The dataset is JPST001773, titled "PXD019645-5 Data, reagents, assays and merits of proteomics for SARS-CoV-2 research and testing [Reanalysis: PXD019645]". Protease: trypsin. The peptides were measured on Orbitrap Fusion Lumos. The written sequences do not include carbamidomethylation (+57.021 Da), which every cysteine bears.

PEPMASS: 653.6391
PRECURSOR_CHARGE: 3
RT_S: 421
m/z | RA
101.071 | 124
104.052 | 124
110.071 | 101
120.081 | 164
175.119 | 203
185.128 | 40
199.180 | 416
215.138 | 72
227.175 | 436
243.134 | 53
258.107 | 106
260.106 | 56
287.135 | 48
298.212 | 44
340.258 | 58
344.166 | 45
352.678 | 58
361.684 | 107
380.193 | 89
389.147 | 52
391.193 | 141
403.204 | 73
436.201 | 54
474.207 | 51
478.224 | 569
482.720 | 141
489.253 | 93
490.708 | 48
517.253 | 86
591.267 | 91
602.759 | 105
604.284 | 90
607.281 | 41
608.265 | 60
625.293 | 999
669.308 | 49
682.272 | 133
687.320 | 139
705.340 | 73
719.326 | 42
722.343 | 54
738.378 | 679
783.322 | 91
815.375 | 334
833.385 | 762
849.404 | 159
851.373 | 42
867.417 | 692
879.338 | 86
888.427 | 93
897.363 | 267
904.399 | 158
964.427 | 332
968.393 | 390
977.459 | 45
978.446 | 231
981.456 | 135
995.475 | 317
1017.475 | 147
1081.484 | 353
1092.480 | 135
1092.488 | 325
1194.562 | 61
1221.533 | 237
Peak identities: immonium Q at 101.071, immonium M at 104.052, immonium H at 110.071, immonium F at 120.081, y1 at 175.119, a2 at 215.138, b2 at 243.134, internal-QE at 258.107, internal-QM at 260.106, y2-NH3 at 287.135, b6-H2O 2+ at 344.166, b3 at 380.193, internal-MQE at 389.147, y3 at 391.193, b8-NH3 2+ at 474.207, y4 at 478.224, b8 2+ at 482.720, a4 at 489.253, b4 at 517.253, b10-NH3 2+ at 602.759, b5 at 604.284, y5-H2O at 607.281, y5-NH3 at 608.265, y5 at 625.293, y11-H2O 2+ at 669.308, b6-H2O at 687.320, b6 at 705.340, y6 at 738.378, b7-H2O at 815.375, b7 at 833.385, y7-H2O at 849.404, y7 at 867.417, b8 at 964.427, y8-H2O at 977.459, y8-NH3 at 978.446, y8 at 995.475, b9 at 1092.488, b10 at 1221.533
Hits:
#1 LEHHSTQMQELFSSER | high, 99%
Formula: C82H127N25O29S; Monoisotopic mass: 1957.8952 Da; Mass error: +0.1 ppm; Cleavages seen: 13 of 15; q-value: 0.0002; Observed mass: 1957.895 Da